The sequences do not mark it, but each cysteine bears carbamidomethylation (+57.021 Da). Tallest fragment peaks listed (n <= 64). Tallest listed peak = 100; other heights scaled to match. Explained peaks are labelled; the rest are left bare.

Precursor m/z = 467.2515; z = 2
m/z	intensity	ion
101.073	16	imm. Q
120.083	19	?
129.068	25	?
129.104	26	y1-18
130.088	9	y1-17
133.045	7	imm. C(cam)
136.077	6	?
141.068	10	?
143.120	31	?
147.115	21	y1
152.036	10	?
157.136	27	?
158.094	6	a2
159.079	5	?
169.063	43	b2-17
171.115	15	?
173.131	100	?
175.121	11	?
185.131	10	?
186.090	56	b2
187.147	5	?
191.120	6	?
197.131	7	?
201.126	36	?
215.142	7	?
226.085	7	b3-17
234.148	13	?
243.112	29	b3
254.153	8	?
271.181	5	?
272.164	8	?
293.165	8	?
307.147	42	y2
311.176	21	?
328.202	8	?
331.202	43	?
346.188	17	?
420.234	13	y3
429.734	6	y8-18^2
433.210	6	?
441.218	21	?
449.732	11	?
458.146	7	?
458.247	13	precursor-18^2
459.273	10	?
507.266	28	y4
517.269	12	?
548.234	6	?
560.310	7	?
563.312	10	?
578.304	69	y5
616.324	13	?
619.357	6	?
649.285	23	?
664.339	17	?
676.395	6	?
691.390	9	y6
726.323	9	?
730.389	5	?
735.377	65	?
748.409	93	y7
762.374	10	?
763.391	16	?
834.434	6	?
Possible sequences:
1. GQGIASLCK (confident, 99%)
PTMs: only the fixed ones
Chemical formula: C38H68N12O13S
Share of listed intensity explained: 40%
Bonds covered: 7 of 8
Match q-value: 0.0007
From protein: Sugar-phosphatase (yidA, A0AAW8RBG6)
Position in protein: 197-205
Species: Carnobacterium divergens
Residues whose order the peaks leave open: G1-Q2
Probably mixed in: TVAFGEPSK (2+, m/z 468.25): b2 201.126, y2 234.148, b3 272.164, y3 331.202, y5 517.269, y6 664.339, y7 735.377

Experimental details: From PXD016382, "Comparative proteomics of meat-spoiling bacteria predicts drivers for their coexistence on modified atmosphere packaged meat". The sample: material: bacterial cells; medium: meat simulation medium; time: exponential growth phase. Proteolysis was carried out with trypsin. The instrument was Q Exactive HF-X, and the fragmentation method was HCD.